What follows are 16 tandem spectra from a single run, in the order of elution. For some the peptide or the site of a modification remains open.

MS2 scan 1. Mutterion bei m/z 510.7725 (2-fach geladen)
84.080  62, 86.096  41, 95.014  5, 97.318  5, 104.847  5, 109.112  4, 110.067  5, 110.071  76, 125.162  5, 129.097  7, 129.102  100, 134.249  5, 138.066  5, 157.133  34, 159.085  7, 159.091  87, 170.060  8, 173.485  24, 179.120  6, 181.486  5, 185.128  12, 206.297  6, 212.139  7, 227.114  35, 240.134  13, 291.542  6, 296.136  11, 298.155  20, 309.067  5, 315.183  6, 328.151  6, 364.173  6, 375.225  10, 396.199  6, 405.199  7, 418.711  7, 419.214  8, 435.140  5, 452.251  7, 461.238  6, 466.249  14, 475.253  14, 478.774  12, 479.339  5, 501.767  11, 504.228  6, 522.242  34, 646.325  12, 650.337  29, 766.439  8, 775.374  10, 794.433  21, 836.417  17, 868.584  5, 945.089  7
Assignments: 227.114: y2, 364.173: y3, 522.242: y5, 650.337: y6, 836.417: y7, 418.711: y7²⁺, 475.253: y8²⁺, 185.128: b2, 794.433: b7, 466.249: b8²⁺, 504.228: y5-H2O, 157.133: a2, 766.439: a7, 501.767: p-H2O²⁺, 296.136: int(GTH), 315.183: int(WK), 84.080: K-NH3 immonium, 86.096: L/I immonium, 110.071: H immonium, 159.091: W immonium
Hits:
#1 ALWKGTHHA (0.99)
Precursor error: +0.3 ppm; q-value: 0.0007; Protein: Ubiquitin carboxyl-terminal hydrolase 19 (USP19, O94966)

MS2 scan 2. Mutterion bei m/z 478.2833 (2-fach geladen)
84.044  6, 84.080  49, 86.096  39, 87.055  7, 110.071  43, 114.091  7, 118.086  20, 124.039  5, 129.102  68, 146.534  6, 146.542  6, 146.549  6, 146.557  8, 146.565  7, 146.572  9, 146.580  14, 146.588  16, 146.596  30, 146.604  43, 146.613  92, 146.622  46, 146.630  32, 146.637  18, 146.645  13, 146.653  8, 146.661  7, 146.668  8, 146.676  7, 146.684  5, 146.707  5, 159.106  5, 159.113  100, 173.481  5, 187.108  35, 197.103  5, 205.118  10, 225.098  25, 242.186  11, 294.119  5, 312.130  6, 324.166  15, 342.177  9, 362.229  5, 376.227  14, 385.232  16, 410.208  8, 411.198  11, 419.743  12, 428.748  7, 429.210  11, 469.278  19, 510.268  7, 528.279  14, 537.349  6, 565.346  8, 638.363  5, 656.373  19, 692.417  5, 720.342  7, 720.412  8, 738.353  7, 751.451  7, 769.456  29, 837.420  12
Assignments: 118.086: y1, 205.118: y2, 342.177: y3, 429.210: y4, 528.279: y5, 656.373: y6, 769.456: y7, 385.232: y7²⁺, 187.108: b2, 751.451: b7, 376.227: b7²⁺, 419.743: b8²⁺, 324.166: y3-H2O, 411.198: y4-H2O, 510.268: y5-H2O, 638.363: y6-H2O, 159.113: a2, 469.278: p-H2O²⁺, 294.119: int(SHS-H2O), 312.130: int(SHS), 84.080: K-NH3 immonium, 86.096: L/I immonium, 110.071: H immonium
Hits:
#1 SVLKVSHSV (0.99)
Precursor error: +2.3 ppm; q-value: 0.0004; Protein: E3 ubiquitin-protein ligase ARIH2 (ARIH2, O95376)

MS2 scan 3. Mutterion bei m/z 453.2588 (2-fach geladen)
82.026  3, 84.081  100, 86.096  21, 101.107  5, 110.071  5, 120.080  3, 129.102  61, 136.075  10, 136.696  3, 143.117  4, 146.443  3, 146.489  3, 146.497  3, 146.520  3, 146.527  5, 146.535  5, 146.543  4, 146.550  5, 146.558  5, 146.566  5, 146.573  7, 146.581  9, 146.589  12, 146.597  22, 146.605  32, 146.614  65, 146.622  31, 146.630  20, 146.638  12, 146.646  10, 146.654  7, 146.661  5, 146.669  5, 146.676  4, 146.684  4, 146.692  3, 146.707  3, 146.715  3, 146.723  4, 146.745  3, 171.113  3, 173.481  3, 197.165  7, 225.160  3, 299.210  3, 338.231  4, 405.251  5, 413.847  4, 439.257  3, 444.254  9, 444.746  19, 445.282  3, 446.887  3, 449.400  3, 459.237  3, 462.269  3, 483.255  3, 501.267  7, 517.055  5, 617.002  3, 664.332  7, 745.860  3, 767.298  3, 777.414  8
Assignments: 444.254: y5, 501.267: y6, 664.332: y7, 777.414: y8, 405.251: b3, 462.269: b4, 483.255: y6-H2O, 225.160: b2-NH3, 101.107: a1, 444.746: p-NH3²⁺, 84.081: K-NH3 immonium, 86.096: L/I immonium, 136.075: Y immonium
Hits:
#1 KLYGLGPSA (0.70)
#2 KLYQKPE (0.25)

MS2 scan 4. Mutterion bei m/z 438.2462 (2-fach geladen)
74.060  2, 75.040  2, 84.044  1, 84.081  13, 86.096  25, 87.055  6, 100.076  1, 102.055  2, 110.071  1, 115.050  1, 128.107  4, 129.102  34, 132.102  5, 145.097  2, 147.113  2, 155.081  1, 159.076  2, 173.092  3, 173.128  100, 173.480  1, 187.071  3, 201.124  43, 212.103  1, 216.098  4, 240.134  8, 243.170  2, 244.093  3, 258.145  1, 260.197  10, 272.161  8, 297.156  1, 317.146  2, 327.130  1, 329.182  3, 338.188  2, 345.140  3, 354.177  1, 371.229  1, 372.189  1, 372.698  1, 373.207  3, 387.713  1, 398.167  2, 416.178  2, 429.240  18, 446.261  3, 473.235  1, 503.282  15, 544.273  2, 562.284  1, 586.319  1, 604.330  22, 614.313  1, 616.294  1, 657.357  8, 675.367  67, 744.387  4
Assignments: 132.102: y1, 260.197: y2, 446.261: y4, 503.282: y5, 604.330: y6, 675.367: y7, 338.188: y7²⁺, 201.124: b2, 272.161: b3, 373.207: b4, 616.294: b7, 744.387: b8, 372.698: b8²⁺, 243.170: y2-NH3, 371.229: y3-H2O, 586.319: y6-H2O, 657.357: y7-H2O, 329.182: y7-H2O²⁺, 173.128: a2, 429.240: p-H2O²⁺, 87.055: int(GG-CO), 115.050: int(GG), 145.097: int(AT-CO), 155.081: int(AT-H2O), 159.076: int(TG), 173.092: int(AT), 187.071: int(GE), 216.098: int(TGG), 240.134: int(EK-H2O), 244.093: int(GGE), 258.145: int(EK), 345.140: int(TGGE), 372.189: int(GGEK), 74.060: T immonium, 84.044: E-H2O immonium, 84.081: K-NH3 immonium, 86.096: L/I immonium, 102.055: E immonium
Hits:
#1 SLATGGEKL (0.99)
Precursor error: +2.1 ppm; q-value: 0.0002; Protein: Coatomer subunit epsilon (COPE, O14579)

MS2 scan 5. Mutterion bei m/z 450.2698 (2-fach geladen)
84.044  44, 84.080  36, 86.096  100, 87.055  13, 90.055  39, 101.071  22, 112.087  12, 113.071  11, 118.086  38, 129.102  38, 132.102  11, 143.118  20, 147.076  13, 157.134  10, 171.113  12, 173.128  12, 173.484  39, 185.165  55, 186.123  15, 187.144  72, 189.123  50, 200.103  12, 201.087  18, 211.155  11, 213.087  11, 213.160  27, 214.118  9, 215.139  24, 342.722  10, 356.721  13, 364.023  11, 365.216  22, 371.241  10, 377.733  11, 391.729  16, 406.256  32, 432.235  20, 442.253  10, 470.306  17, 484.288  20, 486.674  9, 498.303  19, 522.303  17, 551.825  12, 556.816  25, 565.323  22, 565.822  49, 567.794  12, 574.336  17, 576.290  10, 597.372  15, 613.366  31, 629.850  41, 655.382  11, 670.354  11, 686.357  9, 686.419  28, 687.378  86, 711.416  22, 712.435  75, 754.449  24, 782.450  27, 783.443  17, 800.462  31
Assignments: 118.086: y1, 189.123: y2, 687.378: y6, 800.462: y7, 213.160: b2, 498.303: b4, 597.372: b5, 711.416: b6, 782.450: b7, 391.729: b7²⁺, 171.113: y2-H2O, 670.354: y6-NH3, 783.443: y7-NH3, 185.165: a2, 470.306: a4, 84.044: E-H2O immonium, 86.096: L/I immonium, 87.055: N immonium, 112.087: R-NH3 immonium
Hits:
#1 VLERVNAV (0.99)
Precursor error: +1.6 ppm; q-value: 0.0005; Protein: Proteasome activator complex subunit 2 (PSME2, Q9UL46)

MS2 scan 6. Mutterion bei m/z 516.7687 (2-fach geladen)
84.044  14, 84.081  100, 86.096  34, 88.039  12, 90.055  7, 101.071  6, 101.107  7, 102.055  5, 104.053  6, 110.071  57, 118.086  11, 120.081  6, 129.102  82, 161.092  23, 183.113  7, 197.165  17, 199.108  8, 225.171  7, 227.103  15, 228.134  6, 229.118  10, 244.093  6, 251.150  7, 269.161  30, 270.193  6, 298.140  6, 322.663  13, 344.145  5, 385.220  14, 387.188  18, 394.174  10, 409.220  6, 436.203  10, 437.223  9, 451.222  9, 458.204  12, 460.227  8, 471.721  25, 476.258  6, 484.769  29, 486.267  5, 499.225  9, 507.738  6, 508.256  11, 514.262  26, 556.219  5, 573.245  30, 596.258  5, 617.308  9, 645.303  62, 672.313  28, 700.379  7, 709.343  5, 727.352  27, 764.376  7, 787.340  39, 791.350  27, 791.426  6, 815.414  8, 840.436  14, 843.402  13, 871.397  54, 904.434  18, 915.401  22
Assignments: 269.161: y2, 645.303: y5, 904.434: y7, 617.308: b5, 764.376: b6, 451.222: b7²⁺, 251.150: y2-H2O, 101.107: a1, 508.256: p-NH3²⁺, 84.081: K-NH3 immonium, 86.096: L/I immonium, 88.039: D immonium, 104.053: M immonium, 110.071: H immonium, 120.081: F immonium
Hits:
#1 KKMNDFHI (0.45)
#2 KIGNFGM(+15.99)HL (0.40)
Probable second peptide in the scan: RIDEMPEAA [z=2] - 90.055: y1, 161.092: y2, 270.193: b2, 385.220: b3, 387.188: y4, 514.262: b4, 871.397: b7

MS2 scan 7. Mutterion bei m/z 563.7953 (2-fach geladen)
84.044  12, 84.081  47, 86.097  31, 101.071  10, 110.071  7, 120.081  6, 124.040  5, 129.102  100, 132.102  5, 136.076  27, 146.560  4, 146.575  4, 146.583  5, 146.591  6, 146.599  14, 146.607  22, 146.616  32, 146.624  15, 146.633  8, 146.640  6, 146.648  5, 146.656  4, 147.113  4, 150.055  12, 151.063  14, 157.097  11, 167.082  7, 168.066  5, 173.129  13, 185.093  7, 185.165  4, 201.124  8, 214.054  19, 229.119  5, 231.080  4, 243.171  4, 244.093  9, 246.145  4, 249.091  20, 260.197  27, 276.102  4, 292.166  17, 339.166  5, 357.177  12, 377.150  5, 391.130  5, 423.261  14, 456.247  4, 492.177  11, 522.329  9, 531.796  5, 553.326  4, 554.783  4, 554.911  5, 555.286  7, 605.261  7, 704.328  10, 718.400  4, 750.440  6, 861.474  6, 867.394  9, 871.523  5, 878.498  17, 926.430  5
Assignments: 132.102: y1, 260.197: y2, 423.261: y3, 522.329: y4, 750.440: y6, 878.498: y7, 249.091: b2, 377.150: b3, 492.177: b4, 605.261: b5, 704.328: b6, 867.394: b7, 243.171: y2-NH3, 861.474: y7-NH3, 185.093: b2-CH4SO, 231.080: b2-H2O, 531.796: p-CH4SO²⁺, 555.286: p-NH3²⁺, 357.177: int(QDI), 391.130: int(M(+15.99)QD), 456.247: int(QDIV), 84.044: Q-NH3 immonium, 84.081: K-NH3 immonium, 86.097: L/I immonium, 101.071: Q immonium, 136.076: Y immonium
Hits:
#1 TM(+15.99)QDIVYKL (0.99)
Precursor error: +1.8 ppm; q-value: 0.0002; Protein: Polycomb group RING finger protein 3 (PCGF3, Q3KNV8)

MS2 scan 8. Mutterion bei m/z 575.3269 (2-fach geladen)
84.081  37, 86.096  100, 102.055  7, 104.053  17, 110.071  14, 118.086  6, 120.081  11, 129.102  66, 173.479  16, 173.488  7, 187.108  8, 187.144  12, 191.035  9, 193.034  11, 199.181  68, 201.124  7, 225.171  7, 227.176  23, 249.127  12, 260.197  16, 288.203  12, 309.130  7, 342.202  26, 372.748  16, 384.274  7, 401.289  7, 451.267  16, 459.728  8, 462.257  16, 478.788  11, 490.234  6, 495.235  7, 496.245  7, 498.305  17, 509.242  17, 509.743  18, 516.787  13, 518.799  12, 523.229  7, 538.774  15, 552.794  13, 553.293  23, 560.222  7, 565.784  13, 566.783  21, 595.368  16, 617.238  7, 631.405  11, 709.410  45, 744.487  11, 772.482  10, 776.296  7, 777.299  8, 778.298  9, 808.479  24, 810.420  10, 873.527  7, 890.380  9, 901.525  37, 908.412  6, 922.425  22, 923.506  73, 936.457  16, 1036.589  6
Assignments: 118.086: y1, 249.127: y2, 384.274: b3, 772.482: b6, 901.525: b7, 451.267: b7²⁺, 516.787: b8²⁺, 744.487: a6, 873.527: a7, 84.081: K-NH3 immonium, 86.096: L/I immonium, 102.055: E immonium, 104.053: M immonium, 120.081: F immonium
Hits:
#1 KVRQFIEMV (0.98)
Precursor error: +1.4 ppm; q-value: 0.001; Protein: Ran-binding protein 9 (RANBP9, Q96S59)
Probable second peptide in the scan: LLDVNGHIRL [z=2] - 227.176: b2, 288.203: y2, 342.202: b3, 401.289: y3, 595.368: y5, 709.410: y6, 808.479: y7, 923.506: y8, 1036.589: y9

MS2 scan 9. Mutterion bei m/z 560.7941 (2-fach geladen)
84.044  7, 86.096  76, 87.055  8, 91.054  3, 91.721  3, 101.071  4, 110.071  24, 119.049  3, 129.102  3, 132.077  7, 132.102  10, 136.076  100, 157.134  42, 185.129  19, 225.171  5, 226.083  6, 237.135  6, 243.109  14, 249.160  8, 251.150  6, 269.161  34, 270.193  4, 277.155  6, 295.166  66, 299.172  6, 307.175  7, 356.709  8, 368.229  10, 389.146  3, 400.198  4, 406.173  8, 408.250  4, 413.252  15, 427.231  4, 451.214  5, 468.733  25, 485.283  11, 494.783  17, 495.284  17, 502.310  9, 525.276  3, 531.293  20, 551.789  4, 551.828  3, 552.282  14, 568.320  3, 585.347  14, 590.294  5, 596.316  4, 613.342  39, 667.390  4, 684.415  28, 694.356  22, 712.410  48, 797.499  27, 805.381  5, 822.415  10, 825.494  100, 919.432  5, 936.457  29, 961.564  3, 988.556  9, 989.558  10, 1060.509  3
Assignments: 132.102: y1, 269.161: y2, 368.229: y3, 531.293: y4, 694.356: y5, 822.415: y6, 936.457: y7, 468.733: y7²⁺, 525.276: y8²⁺, 185.129: b2, 299.172: b3, 427.231: b4, 590.294: b5, 251.150: y2-H2O, 805.381: y6-NH3, 919.432: y7-NH3, 157.134: a2, 551.789: p-H2O²⁺, 552.282: p-NH3²⁺, 237.135: int(VH), 243.109: int(NQ), 400.198: int(YVH), 406.173: int(NQY), 84.044: Q-NH3 immonium, 86.096: L/I immonium, 87.055: N immonium, 101.071: Q immonium, 110.071: H immonium, 136.076: Y immonium
Hits:
#1 ALNQYYVHL (0.99)
Precursor error: +2.1 ppm; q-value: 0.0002; Protein: E3 ubiquitin-protein ligase RNF213 (RNF213, Q63HN8)
Probable second peptide in the scan: RITNQVIYL [z=2] - 270.193: b2, 295.166: y2, 408.250: y3, 485.283: b4, 613.342: b5, 712.410: b6, 825.494: b7, 988.556: b8

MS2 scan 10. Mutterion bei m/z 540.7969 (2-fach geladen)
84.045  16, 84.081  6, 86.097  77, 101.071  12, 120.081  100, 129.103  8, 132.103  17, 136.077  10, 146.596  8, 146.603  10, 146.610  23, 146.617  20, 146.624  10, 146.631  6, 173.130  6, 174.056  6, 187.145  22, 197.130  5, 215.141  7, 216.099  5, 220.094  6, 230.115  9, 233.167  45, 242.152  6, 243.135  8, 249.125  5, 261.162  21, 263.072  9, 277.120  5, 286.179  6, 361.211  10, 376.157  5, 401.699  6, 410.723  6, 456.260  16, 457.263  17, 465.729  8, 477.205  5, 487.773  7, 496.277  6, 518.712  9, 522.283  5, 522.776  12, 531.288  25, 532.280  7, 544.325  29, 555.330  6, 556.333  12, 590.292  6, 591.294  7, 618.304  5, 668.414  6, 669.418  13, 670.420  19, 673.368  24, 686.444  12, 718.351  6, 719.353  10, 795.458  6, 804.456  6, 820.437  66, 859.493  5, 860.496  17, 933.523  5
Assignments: 544.325: y5, 673.368: y6, 820.437: y7, 410.723: y7²⁺, 933.523: y8, 261.162: b2, 496.277: b8²⁺, 233.167: a2, 249.125: int(FE-CO), 277.120: int(FE), 84.045: E-H2O immonium, 86.097: L/I immonium, 101.071: Q immonium, 120.081: F immonium
Hits:
#1 FLFEGQRIA (0.99)
Precursor error: +2.7 ppm; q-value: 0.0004
Probable second peptide in the scan: TIM(+15.99)DLQTQL [z=2] - 132.103: y1, 215.141: b2, 361.211: y3, 477.205: b4, 590.292: b5, 718.351: b6

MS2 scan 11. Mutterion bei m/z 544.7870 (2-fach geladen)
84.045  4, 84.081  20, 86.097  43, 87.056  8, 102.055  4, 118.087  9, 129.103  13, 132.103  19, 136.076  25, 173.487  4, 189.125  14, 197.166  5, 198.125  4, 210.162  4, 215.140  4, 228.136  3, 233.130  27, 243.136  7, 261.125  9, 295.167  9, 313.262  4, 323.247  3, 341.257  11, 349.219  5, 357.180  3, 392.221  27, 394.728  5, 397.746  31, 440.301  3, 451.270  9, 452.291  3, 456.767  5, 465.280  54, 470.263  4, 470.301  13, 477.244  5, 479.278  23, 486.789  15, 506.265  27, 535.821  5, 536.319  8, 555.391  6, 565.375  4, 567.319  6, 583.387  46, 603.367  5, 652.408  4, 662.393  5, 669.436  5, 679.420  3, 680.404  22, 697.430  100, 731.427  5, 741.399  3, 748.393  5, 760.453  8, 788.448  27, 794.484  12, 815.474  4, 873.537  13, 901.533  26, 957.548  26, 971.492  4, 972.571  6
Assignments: 118.087: y1, 465.280: b4, 741.399: b6, 971.492: b8, 477.244: b8-H2O²⁺, 84.045: E-H2O immonium, 86.097: L/I immonium, 102.055: E immonium
Hits:
#1 HLITFETEV (0.70)

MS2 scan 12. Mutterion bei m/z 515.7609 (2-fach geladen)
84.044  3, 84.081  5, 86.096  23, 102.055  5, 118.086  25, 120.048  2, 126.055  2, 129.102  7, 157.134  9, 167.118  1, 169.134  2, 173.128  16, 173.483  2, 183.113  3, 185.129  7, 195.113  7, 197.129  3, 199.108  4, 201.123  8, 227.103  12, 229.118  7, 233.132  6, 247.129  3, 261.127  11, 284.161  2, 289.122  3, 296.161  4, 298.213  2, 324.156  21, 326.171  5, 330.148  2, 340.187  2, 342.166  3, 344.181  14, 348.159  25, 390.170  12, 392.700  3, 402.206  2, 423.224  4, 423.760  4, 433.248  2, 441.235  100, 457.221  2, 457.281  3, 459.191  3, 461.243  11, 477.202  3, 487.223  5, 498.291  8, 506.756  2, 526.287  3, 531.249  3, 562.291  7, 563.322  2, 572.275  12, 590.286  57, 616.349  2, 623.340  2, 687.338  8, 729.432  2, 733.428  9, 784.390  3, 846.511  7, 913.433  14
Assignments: 118.086: y1, 247.129: y2, 344.181: y3, 441.235: y4, 201.123: b2, 348.159: b3, 461.243: b4, 590.286: b5, 687.338: b6, 784.390: b7, 913.433: b8, 229.118: y2-H2O, 326.171: y3-H2O, 423.224: y4-H2O, 183.113: b2-H2O, 284.161: b3-CH4SO, 330.148: b3-H2O, 526.287: b5-CH4SO, 572.275: b5-H2O, 623.340: b6-CH4SO, 173.128: a2, 433.248: a4, 562.291: a5, 506.756: p-H2O²⁺, 167.118: int(PP-CO), 195.113: int(PP), 199.108: int(EP-CO), 227.103: int(EP), 233.132: int(IM(+15.99)-CO), 261.127: int(IM(+15.99)), 324.156: int(EPP), 340.187: int(LEP), 390.170: int(M(+15.99)LE), 487.223: int(M(+15.99)LEP), 84.044: E-H2O immonium, 86.096: L/I immonium, 102.055: E immonium
Hits:
#1 SIM(+15.99)LEPPEV (0.99)
Precursor error: +1.9 ppm; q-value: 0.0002; Protein: Nebulin (NEB, P20929)
Probable second peptide in the scan: ALIGIKGLM(+15.99)V [z=2] - 185.129: b2, 298.213: b3, 563.322: y5, 733.428: y7, 846.511: y8

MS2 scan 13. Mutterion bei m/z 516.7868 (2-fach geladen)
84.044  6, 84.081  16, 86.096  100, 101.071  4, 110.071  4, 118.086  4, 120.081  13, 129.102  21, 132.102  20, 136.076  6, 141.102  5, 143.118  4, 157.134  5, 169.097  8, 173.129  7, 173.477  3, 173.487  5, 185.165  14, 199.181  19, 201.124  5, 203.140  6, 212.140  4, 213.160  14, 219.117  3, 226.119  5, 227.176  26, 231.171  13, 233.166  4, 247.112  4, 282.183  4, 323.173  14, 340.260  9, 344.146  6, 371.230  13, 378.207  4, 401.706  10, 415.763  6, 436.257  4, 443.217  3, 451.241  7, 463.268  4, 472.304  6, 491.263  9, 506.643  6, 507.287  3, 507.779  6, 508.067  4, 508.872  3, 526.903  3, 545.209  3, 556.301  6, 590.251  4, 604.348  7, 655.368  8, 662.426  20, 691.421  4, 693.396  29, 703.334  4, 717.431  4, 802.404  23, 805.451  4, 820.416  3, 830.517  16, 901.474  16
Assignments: 132.102: y1, 231.171: y2, 378.207: y3, 820.416: y7, 213.160: b2, 556.301: b5, 655.368: b6, 802.404: b7, 901.474: b8, 703.334: y6-H2O, 185.165: a2, 507.779: p-H2O²⁺, 344.146: int(VED), 443.217: int(VEDV), 84.044: E-H2O immonium, 86.096: L/I immonium
Hits:
#1 VLVEDVM(+15.99)VL (0.99)
Precursor error: +1.7 ppm; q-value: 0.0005; Protein: Nesprin-2 (SYNE2, Q8WXH0)

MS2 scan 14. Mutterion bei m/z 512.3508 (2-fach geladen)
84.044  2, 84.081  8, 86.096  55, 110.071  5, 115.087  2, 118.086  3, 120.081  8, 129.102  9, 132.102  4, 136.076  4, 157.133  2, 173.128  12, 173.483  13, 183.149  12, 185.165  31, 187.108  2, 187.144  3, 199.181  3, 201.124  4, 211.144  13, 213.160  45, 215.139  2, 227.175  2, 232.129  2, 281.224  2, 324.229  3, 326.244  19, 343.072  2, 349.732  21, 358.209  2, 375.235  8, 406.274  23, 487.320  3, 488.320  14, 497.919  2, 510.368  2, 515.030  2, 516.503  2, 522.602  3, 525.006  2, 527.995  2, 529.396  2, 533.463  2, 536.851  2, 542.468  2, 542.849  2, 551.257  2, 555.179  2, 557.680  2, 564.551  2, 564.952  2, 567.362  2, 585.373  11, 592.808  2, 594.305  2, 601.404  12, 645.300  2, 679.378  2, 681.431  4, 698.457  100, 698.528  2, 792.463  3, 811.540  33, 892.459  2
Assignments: 132.102: y1, 375.235: y3, 488.320: y4, 601.404: y5, 698.457: y6, 349.732: y6²⁺, 811.540: y7, 406.274: y7²⁺, 213.160: b2, 326.244: b3, 358.209: y3-NH3, 681.431: y6-NH3, 185.165: a2, 173.128: int(IS-CO), 183.149: int(LP-CO), 199.181: int(IL-CO), 201.124: int(IS), 211.144: int(LP), 227.175: int(IL), 324.229: int(ILP), 567.362: int(PLISR), 86.096: L/I immonium
Hits:
#1 VILPLISRL (0.99)
Precursor error: +1.8 ppm; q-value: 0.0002; Protein: Sorting nexin-19 (SNX19, Q92543)

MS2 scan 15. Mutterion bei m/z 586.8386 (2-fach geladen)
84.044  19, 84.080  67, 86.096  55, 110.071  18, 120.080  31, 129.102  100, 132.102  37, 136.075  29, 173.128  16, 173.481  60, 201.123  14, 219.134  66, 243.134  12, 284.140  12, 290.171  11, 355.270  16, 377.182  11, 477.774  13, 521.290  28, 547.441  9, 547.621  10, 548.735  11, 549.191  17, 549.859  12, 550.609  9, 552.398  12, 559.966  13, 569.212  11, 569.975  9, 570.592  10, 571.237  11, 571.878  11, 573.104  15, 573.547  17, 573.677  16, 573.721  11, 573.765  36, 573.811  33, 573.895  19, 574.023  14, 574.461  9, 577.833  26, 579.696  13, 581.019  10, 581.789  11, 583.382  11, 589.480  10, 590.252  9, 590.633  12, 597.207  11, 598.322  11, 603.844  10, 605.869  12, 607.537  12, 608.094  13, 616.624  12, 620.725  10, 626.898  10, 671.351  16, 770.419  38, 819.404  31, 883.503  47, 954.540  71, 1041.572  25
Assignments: 132.102: y1, 219.134: y2, 290.171: y3, 671.351: b5, 770.419: b6, 883.503: b7, 954.540: b8, 477.774: b8²⁺, 1041.572: b9, 521.290: b9²⁺, 201.123: y2-H2O, 577.833: p-H2O²⁺, 84.044: E-H2O immonium, 84.080: K-NH3 immonium, 86.096: L/I immonium
Hits:
#1 KLWNEVLASL (0.99)
Precursor error: +2.2 ppm; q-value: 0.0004; Protein: E3 ubiquitin-protein ligase UHRF1 (UHRF1, Q96T88)

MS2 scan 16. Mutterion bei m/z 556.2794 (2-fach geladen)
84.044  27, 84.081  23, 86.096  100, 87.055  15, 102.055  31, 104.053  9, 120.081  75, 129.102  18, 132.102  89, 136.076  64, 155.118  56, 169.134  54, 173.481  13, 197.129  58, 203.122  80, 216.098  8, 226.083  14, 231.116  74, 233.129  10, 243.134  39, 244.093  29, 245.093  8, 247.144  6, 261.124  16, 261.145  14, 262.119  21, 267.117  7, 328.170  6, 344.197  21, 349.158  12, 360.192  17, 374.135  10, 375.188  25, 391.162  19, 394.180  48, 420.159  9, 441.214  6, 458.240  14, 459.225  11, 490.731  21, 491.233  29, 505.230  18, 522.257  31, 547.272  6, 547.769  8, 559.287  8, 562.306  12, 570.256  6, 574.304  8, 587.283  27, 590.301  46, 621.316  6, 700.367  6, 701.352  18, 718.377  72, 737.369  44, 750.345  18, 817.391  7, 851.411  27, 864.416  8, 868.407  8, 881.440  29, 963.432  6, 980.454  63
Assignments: 132.102: y1, 261.145: y2, 375.188: y3, 522.257: y4, 718.377: y6, 881.440: y7, 231.116: b2, 394.180: b3, 491.233: b4, 590.301: b5, 737.369: b6, 851.411: b7, 980.454: b8, 243.134: y2-H2O, 505.230: y4-NH3, 700.367: y6-H2O, 701.352: y6-NH3, 864.416: y7-NH3, 963.432: b8-NH3, 203.122: a2, 562.306: a5, 547.272: p-H2O²⁺, 547.769: p-NH3²⁺, 169.134: int(PV-CO), 197.129: int(PV), 216.098: int(NE-CO), 226.083: int(NE-H2O), 233.129: int(YP-CO), 244.093: int(NE), 247.144: int(VF), 261.124: int(YP), 262.119: int(FN), 344.197: int(PVF), 360.192: int(YPV), 391.162: int(FNE), 458.240: int(PVFN), 587.283: int(PVFNE), 84.044: E-H2O immonium, 86.096: L/I immonium, 87.055: N immonium, 102.055: E immonium, 104.053: M immonium, 120.081: F immonium, 136.076: Y immonium
Hits:
#1 VMYPVFNEL (0.99)
Precursor error: +2.0 ppm; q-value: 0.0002; Protein: Programmed cell death protein 10 (PDCD10, Q9BUL8)

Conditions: Biological source: Homo sapiens. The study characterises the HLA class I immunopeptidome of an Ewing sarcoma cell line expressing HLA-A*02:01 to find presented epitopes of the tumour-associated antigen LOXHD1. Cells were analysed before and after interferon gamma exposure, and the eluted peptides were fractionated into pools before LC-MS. No protease was used to prepare these peptides. The spectra come from Orbitrap Fusion, and fragmentation was by HCD.